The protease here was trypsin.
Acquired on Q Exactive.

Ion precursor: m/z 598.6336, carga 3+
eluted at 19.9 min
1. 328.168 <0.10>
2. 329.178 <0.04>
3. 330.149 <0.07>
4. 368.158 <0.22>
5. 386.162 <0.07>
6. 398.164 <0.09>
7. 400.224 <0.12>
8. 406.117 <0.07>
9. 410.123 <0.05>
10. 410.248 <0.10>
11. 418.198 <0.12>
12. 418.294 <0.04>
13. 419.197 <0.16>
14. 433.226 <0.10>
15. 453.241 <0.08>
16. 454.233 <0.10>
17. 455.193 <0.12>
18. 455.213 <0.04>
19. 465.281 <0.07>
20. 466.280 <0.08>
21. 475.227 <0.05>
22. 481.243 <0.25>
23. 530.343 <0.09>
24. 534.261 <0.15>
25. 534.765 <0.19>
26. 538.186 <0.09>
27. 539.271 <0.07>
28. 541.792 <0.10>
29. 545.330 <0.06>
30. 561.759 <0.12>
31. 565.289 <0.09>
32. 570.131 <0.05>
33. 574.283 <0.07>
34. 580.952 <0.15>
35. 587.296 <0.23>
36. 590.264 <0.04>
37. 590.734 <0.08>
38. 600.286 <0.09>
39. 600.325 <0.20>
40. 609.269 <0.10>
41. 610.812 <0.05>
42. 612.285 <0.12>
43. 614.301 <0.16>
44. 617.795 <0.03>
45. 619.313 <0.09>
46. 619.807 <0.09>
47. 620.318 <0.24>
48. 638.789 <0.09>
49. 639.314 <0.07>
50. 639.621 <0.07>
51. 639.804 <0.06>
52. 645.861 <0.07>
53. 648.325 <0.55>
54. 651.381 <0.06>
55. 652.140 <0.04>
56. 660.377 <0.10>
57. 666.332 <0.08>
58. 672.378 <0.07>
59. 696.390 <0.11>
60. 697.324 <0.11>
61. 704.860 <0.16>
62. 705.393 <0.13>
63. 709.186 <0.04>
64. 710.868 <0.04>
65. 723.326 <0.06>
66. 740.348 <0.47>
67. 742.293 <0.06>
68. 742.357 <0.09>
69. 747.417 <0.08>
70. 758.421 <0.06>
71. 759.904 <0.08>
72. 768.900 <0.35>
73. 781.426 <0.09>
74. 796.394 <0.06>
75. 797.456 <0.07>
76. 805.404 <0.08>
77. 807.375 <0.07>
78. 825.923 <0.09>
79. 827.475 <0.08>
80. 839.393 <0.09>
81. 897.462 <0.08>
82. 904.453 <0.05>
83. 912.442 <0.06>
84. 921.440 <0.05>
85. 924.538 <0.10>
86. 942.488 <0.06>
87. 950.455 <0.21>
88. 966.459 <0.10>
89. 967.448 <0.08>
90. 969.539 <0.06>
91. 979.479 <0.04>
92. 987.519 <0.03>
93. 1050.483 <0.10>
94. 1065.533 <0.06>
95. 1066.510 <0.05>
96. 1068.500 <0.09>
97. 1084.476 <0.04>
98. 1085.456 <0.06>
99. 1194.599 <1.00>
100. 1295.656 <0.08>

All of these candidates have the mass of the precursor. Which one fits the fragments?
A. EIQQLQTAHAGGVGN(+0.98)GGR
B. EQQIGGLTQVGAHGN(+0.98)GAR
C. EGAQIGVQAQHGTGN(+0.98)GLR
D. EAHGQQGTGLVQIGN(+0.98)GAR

Select B (EQQIGGLTQVGAHGN(+0.98)GAR). Number of matched b and y ions: 2 for A, 12 for B, 7 for C and 2 for D.

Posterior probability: 90%
Marked peaks: 368.16: b3-H2O; 386.16: b3; 418.20: y4; 475.23: y5; 481.24: b4-H2O; 534.77: y11²⁺; 610.81: y13-H2O²⁺; 612.29: y6; 619.81: y13²⁺; 639.31: y14-H2O²⁺; 639.80: y14-NH3²⁺; 648.33: y14²⁺; 704.86: y15²⁺; 723.33: y8-NH3; 740.35: y8; 759.90: y16-H2O²⁺; 768.90: y16²⁺; 950.46: y10-NH3; 1068.50: y11; 1295.66: y14